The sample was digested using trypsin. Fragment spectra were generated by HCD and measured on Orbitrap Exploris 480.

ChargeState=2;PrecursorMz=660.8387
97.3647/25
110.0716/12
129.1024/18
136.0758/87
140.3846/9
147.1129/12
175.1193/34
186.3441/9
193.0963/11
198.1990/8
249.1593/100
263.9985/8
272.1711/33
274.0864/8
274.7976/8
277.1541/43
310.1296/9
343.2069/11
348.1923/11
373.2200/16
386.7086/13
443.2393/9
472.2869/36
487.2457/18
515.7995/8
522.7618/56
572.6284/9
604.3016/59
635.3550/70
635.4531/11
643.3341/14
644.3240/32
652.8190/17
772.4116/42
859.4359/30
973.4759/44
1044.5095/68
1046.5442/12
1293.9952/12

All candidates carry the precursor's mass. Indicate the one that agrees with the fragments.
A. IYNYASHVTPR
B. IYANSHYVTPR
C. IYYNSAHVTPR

Option B: IYANSHYVTPR. The number of matched b and y ions is 8 for A, 15 for B and 8 for C.

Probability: 99%
Annotated peaks: 110.0716 = imm(H), 136.0758 = imm(Y), 175.1193 = y1, 249.1593 = a2, 272.1711 = y2, 277.1541 = b2, 348.1923 = b3, 373.2200 = y3, 386.7086 = y6++, 472.2869 = y4, 487.2457 = y8++, 522.7618 = y9++, 604.3016 = y10++, 635.3550 = y5, 772.4116 = y6, 859.4359 = y7, 973.4759 = y8, 1044.5095 = y9